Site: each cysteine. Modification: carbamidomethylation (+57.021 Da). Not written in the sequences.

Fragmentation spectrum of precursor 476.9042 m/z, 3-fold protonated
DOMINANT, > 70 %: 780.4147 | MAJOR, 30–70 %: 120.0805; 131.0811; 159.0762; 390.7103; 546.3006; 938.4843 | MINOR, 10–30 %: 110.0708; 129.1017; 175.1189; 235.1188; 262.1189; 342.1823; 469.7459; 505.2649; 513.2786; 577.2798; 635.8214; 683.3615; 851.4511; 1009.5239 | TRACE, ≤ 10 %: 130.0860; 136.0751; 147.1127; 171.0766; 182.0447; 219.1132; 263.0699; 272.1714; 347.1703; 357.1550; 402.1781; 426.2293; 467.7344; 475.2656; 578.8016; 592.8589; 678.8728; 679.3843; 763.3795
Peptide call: SAGGFASAPHAQTAR [99%]
Molecular formula: C60H93N21O20; Monoisotopic mass: 1427.6906 Da; Error: +0.1 ppm; Share of listed intensity explained: 81%; Bond coverage: 10 of 14; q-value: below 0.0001; Protein match: Uncharacterized protein (TGME49_250700, A0A125YPU9); Species: Toxoplasma gondii; Observed mass: 1427.691 Da
Annotated peaks: y1 (175.12); y4 (475.27); y5 (546.30); y6 (683.36); y6++ (342.18); y7 (780.41); y7++ (390.71); y8 (851.45); y8++ (426.23); y9 (938.48); y9++ (469.75); y10 (1009.52); y10++ (505.26); y11++ (578.80); y13++ (635.82); b2 (159.08); b5-H2O (402.18); a2 (131.08); internal FA (219.11); internal PH (235.12); internal GGF (262.12); H immonium (110.07); F immonium (120.08)

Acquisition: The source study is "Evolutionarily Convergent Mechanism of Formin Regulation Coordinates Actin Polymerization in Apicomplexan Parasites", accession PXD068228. Taxon: Toxoplasma gondii ME49. Cleaved with trypsin. The mass spectrometer used for acquisition was Orbitrap Eclipse.